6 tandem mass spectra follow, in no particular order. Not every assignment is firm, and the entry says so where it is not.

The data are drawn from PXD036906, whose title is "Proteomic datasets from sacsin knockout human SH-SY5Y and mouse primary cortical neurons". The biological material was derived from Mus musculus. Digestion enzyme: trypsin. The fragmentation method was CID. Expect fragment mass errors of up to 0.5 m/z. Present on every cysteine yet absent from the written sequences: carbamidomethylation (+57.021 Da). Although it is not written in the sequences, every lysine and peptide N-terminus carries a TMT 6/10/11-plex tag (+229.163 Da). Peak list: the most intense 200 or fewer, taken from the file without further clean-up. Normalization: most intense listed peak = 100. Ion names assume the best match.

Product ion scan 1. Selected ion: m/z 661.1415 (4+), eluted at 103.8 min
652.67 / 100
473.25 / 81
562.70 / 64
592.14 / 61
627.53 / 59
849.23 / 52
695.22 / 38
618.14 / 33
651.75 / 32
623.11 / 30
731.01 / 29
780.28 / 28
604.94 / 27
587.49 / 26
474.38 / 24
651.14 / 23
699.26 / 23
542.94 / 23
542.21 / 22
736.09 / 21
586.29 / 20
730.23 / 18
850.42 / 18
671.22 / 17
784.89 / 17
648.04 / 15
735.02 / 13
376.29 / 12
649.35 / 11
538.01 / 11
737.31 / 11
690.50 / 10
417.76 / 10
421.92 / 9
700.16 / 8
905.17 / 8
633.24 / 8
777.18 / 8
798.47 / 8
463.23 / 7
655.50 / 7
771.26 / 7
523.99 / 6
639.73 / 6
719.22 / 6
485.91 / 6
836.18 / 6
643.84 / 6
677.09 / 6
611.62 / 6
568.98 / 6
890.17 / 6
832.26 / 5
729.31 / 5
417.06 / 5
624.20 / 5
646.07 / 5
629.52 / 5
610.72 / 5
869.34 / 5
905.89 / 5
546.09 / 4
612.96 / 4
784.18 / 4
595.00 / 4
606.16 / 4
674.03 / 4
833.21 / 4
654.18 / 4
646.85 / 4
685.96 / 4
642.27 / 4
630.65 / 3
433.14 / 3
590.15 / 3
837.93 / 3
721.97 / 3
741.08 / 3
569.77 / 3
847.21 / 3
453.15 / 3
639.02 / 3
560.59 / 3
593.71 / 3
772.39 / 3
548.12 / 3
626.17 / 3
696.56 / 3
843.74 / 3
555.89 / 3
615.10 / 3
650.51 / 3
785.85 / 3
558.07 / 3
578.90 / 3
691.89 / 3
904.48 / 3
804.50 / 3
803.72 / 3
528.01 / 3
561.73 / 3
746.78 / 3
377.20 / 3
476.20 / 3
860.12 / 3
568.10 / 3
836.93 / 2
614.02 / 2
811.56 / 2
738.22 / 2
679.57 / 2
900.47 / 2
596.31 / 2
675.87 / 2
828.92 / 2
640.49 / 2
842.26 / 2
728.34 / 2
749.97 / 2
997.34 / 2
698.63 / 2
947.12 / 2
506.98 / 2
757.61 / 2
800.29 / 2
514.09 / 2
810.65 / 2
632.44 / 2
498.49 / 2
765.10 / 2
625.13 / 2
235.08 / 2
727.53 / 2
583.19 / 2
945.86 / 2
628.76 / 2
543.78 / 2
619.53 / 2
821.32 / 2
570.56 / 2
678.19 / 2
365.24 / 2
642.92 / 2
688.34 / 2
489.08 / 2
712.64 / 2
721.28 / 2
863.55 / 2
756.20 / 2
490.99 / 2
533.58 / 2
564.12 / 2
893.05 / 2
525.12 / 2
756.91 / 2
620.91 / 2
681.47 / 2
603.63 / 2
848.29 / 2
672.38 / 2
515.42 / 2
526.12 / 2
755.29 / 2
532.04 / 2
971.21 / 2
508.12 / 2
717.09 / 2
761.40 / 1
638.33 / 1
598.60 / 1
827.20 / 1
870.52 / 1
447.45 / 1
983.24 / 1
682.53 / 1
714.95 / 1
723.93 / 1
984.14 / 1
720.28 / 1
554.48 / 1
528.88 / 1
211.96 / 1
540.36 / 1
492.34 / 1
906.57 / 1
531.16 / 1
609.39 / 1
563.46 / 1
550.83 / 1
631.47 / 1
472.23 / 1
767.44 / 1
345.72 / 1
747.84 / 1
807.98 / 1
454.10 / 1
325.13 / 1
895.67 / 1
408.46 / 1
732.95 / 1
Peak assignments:
376.29: y1
538.01: y7^2
623.11: y9^2
651.75: y10^2
695.22: y11^2
730.23: y12^2
780.28: y13^2
421.92: b6^2
592.14: b9^2
627.53: b10^2
671.22: b11^2
735.02: b13^2
784.89: b14^2
905.17: b16^2
690.50: b12-H2O^2
587.49: b3 or y8^2
377.20: y1+i
Rank 1: IFPAALQLVASGAVQLREDGK
Assignment confidence: strong, 90%
Other contenders: none in contention
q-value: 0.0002
Species: Mus musculus
Observed mass: 2640.537 Da

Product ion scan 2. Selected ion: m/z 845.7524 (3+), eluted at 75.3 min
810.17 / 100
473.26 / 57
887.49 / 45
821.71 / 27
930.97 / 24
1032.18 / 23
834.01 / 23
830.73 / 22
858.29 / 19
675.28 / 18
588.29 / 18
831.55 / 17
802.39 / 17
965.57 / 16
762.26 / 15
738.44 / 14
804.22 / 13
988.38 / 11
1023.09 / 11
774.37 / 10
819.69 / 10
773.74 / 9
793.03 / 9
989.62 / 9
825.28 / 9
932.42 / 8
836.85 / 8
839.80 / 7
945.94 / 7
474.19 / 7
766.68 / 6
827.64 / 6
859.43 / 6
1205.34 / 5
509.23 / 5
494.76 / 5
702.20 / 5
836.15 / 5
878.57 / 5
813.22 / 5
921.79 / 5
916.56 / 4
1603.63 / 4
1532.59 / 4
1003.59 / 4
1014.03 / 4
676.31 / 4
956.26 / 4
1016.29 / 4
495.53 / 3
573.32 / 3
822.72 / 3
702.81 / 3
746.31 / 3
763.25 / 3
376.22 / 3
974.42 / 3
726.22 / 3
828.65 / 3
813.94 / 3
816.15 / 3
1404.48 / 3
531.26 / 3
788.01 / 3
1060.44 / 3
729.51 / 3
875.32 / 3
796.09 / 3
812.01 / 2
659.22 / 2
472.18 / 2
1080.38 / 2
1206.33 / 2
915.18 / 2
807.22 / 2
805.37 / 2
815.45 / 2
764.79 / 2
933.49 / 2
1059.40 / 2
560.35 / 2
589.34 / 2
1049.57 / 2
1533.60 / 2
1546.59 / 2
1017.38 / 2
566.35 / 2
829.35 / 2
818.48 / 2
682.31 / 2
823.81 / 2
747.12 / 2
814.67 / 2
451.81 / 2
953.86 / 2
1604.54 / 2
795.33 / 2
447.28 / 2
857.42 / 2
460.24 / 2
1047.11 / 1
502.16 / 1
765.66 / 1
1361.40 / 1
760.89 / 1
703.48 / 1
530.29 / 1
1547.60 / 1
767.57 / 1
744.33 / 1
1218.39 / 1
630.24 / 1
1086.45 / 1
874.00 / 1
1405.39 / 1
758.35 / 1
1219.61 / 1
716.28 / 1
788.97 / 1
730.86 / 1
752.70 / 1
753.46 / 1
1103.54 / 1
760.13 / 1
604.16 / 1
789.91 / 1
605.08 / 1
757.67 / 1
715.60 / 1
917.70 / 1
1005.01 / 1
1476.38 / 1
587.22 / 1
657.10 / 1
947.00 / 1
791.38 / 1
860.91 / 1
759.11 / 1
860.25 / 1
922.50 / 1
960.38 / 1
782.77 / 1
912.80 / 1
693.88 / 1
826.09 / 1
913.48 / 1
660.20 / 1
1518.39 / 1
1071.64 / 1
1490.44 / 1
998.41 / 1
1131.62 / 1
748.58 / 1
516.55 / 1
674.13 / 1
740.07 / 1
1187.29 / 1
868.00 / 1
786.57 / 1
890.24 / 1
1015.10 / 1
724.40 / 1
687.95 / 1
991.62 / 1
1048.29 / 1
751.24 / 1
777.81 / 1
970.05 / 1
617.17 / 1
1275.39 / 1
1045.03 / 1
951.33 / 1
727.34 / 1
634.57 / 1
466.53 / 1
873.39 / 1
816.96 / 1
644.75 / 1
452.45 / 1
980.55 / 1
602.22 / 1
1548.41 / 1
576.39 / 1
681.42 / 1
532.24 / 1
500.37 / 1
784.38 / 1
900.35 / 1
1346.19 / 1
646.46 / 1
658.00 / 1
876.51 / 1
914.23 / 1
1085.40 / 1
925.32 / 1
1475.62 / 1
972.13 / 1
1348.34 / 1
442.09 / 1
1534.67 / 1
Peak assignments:
376.22: y1
473.26: y2
588.29: y3
675.28: y4
762.26: y5
875.32: y6
932.42: y7
1003.59: y8
659.22: y12^2
573.32: b3
702.20: b4
858.29: b6
1404.48: b12
702.81: b12^2
1532.59: b14
1603.63: b15
887.49: b17^2
930.97: b18^2
974.42: b19^2
1032.18: b20^2
821.71: b16-H2O^2
921.79: b18-H2O^2
965.57: b19-H2O^2
988.38: a8
1023.09: b20-H2O^2 or y20-NH3^2
589.34: y3+i
676.31: y4+i
763.25: y5+i
859.43: b6+i
876.51: y6+i
933.49: y7+i
1405.39: b12+i
1533.60: b14+i
1604.54: b15+i
Rank 1: EDVEGVGTSDGEGAAGLSSDPK
Assignment confidence: very strong, 99%
Other contenders: none in contention
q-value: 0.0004
Species: Mus musculus
Observed mass: 2534.235 Da

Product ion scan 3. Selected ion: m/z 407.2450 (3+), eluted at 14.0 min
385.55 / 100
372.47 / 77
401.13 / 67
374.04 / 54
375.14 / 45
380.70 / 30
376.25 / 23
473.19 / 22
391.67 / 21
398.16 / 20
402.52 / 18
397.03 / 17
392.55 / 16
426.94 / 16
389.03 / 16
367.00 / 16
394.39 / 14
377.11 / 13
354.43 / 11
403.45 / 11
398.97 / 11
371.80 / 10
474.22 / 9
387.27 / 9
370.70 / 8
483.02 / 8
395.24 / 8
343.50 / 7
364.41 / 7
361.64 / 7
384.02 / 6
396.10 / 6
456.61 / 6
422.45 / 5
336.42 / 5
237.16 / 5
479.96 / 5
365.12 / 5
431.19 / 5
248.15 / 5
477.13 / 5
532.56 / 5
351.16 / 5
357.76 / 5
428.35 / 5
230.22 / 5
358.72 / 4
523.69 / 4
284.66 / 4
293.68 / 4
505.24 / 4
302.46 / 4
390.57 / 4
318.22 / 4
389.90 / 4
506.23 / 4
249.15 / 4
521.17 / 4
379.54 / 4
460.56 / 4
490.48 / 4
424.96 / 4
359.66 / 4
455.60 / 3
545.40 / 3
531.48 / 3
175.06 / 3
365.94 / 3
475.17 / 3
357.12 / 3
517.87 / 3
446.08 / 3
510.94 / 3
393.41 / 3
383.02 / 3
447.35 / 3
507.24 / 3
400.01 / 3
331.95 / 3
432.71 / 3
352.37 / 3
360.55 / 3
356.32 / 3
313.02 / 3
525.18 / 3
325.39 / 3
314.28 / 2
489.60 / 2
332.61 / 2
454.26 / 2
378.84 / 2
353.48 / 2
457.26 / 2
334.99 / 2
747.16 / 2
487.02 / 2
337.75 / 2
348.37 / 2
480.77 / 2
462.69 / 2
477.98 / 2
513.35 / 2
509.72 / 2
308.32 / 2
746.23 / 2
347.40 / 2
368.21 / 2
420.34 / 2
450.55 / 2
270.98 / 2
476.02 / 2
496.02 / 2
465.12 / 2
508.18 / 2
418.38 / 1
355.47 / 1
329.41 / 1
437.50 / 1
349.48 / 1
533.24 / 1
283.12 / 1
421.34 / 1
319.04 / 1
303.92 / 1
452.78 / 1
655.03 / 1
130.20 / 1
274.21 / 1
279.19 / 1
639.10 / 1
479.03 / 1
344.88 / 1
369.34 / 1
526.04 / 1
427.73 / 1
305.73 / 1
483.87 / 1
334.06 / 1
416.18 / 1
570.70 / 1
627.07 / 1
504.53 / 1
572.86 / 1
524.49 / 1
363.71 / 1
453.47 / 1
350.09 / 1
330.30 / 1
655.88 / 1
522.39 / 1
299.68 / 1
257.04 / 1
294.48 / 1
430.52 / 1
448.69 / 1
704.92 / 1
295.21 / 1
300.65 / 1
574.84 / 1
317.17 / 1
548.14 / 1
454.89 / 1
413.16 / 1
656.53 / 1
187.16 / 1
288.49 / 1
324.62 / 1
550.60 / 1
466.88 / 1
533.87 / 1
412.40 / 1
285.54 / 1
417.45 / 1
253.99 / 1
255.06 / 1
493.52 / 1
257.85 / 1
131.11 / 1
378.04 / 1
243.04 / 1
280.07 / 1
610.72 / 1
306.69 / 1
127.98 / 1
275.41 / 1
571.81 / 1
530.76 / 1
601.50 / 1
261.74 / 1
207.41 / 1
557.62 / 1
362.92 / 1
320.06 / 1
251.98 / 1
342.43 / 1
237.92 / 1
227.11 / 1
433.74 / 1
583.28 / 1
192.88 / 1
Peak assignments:
505.24: y2
374.04: y4^2
372.47: b2
473.19: b3
401.13: parent-H2O^3
474.22: b3+i
Rank 1: AATLEEK
Assignment confidence: weak, 55%
Other contenders: AATITGTLSR - very weak, 5%; other - weak, 40%
More than one sequence is compatible with the scan.
Observed mass: 1218.713 Da

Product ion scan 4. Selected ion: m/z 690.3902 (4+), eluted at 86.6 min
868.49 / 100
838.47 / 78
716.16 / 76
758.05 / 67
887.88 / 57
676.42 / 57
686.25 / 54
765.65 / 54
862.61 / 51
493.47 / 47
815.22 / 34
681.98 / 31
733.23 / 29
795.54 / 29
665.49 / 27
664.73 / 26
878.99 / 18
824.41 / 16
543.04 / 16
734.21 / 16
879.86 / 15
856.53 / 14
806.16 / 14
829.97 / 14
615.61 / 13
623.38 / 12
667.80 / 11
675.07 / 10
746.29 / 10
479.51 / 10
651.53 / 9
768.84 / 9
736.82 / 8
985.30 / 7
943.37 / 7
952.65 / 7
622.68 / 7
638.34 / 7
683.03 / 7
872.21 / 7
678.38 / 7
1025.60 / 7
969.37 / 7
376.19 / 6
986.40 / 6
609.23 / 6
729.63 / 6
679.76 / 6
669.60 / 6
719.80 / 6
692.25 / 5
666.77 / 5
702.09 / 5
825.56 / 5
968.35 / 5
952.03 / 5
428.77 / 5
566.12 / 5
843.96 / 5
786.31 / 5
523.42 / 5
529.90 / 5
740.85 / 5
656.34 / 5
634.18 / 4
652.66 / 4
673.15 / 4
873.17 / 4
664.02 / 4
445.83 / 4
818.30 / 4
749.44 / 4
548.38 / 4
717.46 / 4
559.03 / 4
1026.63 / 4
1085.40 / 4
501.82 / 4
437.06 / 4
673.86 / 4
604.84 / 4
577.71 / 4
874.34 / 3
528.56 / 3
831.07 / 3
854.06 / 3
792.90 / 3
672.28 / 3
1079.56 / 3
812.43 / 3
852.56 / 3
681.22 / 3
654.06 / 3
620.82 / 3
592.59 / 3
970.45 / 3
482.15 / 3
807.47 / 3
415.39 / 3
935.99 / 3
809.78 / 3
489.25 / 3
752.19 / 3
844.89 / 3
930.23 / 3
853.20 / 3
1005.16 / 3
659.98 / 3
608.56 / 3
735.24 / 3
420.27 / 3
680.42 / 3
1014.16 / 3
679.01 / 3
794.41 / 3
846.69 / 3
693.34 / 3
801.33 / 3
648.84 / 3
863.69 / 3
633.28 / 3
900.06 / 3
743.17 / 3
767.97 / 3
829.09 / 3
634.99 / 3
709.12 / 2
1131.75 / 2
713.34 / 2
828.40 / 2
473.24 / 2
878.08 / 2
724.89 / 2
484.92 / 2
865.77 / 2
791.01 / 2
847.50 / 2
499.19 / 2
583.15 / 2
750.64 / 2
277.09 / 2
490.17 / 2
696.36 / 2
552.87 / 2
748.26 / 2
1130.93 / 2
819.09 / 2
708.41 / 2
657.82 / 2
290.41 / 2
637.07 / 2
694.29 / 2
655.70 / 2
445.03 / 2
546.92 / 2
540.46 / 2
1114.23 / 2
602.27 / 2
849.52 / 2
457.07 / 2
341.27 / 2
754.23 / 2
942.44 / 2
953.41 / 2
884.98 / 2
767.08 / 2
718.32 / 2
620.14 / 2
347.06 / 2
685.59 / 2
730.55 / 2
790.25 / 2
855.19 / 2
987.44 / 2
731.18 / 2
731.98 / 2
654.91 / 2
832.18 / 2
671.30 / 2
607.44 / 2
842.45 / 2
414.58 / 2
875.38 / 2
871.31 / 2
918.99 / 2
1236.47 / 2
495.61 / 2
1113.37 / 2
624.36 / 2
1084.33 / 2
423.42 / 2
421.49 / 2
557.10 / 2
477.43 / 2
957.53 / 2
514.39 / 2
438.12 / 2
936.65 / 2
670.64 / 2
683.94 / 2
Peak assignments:
376.19: y3
733.23: y6
615.61: y10^2
664.73: y11^2
758.05: y13^2
887.88: y15^2
856.53: b5
493.47: b6^2
543.04: b7^2
651.53: b9^2
716.16: b10^2
765.65: b11^2
815.22: b12^2
676.42: b15^3
746.29: b17^3
795.54: b18^3
824.41: b19^3
862.61: b20^3
806.16: b12-H2O^2 or y20^3
686.25: parent-H2O^4
734.21: y6+i
Rank 1: LRPLFEVCGEVVQIRPIFSNR
Assignment confidence: very strong, 99%
Other contenders: none in contention
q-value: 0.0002
Species: Mus musculus
Observed mass: 2757.532 Da

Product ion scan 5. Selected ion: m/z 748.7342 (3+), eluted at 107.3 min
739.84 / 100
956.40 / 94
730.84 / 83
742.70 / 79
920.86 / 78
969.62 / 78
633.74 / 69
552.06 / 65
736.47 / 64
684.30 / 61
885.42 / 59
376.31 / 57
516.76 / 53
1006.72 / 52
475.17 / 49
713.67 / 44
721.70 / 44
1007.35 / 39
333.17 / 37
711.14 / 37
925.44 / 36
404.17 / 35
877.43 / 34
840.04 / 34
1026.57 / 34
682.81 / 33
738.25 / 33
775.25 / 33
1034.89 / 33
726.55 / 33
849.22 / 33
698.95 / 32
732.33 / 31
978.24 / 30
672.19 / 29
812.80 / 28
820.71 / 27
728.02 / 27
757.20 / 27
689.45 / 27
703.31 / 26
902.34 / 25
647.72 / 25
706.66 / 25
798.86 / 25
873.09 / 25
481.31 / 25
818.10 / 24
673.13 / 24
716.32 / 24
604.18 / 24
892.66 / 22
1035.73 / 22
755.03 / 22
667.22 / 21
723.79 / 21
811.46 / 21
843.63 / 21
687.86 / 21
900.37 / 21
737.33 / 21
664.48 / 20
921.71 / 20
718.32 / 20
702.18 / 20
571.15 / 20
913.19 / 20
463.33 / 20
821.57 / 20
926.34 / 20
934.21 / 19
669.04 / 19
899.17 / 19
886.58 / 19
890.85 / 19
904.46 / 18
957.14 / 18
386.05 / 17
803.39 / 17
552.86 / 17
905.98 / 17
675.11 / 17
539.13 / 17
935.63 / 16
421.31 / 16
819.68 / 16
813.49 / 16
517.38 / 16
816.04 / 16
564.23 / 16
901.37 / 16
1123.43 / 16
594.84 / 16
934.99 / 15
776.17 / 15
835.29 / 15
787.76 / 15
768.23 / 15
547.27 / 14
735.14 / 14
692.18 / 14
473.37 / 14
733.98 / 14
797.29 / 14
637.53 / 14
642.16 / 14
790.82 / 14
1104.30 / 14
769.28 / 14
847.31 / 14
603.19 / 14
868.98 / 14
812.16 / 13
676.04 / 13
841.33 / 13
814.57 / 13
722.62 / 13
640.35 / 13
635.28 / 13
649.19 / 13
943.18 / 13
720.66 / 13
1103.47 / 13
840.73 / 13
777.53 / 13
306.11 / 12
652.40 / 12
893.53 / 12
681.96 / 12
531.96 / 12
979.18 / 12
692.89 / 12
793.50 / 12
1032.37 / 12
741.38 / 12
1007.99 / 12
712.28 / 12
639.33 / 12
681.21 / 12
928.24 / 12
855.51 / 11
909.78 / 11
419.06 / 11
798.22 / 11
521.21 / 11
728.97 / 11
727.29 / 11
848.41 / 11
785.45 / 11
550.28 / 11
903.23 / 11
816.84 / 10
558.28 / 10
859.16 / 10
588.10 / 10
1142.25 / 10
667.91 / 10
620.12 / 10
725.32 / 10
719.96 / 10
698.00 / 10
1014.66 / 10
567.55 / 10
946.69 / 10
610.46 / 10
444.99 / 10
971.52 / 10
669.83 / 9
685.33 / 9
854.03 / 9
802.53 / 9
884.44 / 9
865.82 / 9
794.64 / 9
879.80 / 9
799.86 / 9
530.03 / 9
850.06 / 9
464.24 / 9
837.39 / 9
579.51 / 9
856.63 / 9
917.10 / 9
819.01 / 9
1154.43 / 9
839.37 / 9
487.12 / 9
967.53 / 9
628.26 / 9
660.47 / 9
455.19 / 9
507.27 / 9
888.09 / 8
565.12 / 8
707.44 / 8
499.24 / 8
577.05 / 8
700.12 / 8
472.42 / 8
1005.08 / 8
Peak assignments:
333.17: y3
404.17: y4
475.17: y5
604.18: y6
877.43: y8
904.46: b6
633.74: b10^2
684.30: b11^2
885.42: b14^2
920.86: b15^2
956.40: b16^2
1007.35: b17^2
742.70: parent-H2O^3
Rank 1: ISTILFGAAYTCLEAATGR
Assignment confidence: very strong, 99%
Other contenders: none in contention
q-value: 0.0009
Species: Mus musculus
Observed mass: 2243.181 Da

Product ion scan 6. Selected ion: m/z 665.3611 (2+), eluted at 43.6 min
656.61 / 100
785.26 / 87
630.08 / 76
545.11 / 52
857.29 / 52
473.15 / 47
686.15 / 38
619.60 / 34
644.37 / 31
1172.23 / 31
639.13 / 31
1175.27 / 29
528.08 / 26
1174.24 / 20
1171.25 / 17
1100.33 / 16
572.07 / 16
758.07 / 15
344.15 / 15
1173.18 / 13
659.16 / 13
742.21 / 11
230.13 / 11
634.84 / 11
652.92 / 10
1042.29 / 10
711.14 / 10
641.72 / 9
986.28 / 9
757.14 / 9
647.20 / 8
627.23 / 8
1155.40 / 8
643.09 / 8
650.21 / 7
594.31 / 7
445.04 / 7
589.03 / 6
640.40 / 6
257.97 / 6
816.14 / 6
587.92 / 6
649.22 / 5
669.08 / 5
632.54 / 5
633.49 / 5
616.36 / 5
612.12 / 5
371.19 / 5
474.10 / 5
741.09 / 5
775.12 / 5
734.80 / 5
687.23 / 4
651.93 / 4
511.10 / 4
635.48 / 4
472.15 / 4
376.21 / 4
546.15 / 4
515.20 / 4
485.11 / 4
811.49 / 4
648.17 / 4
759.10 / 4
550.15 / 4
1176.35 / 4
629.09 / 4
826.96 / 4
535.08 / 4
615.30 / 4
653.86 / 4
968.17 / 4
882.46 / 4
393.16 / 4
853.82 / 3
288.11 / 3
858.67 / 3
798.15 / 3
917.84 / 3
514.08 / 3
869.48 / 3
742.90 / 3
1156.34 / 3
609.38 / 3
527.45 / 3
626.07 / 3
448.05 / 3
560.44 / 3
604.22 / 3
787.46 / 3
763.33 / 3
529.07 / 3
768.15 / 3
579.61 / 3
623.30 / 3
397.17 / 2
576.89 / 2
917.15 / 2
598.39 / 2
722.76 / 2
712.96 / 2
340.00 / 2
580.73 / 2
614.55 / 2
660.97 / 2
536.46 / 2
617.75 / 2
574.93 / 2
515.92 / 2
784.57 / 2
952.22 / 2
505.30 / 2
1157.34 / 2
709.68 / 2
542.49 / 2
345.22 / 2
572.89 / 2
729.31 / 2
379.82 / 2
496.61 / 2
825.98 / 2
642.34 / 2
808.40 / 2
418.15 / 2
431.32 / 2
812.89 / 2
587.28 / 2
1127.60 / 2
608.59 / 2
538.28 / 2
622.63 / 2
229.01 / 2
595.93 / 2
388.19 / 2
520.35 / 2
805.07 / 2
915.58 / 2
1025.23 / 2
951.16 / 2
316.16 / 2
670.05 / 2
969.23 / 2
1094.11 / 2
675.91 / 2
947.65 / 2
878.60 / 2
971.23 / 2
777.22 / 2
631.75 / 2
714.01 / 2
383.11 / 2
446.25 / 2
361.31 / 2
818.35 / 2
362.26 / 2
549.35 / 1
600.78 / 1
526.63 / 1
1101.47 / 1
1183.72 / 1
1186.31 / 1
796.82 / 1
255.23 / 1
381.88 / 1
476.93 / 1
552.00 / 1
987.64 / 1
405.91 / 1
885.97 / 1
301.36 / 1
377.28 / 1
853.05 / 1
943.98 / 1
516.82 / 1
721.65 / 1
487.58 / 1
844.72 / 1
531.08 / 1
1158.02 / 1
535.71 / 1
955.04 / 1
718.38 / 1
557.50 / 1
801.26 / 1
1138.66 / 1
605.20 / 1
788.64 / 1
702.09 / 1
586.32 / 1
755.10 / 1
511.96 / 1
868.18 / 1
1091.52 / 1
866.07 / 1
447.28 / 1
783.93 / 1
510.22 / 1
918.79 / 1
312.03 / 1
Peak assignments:
288.11: y2
448.05: y3
545.11: y4
644.37: y5
758.07: y6
857.29: y7
986.28: y8
344.15: b1
473.15: b2
572.07: b3
686.15: b4
785.26: b5
882.46: b6
1042.29: b7
1155.40: b8
528.08: y4-NH3
445.04: a2
656.61: parent-H2O^2
474.10: b2+i
529.07: y4-NH3+i
546.15: y4+i
572.89: b3+i
687.23: b4+i
759.10: y6+i
1156.34: b8+i
Rank 1: NEVNVPCLR
Assignment confidence: very strong, 99%
Other contenders: none in contention
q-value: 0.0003
Species: Mus musculus
Observed mass: 1328.708 Da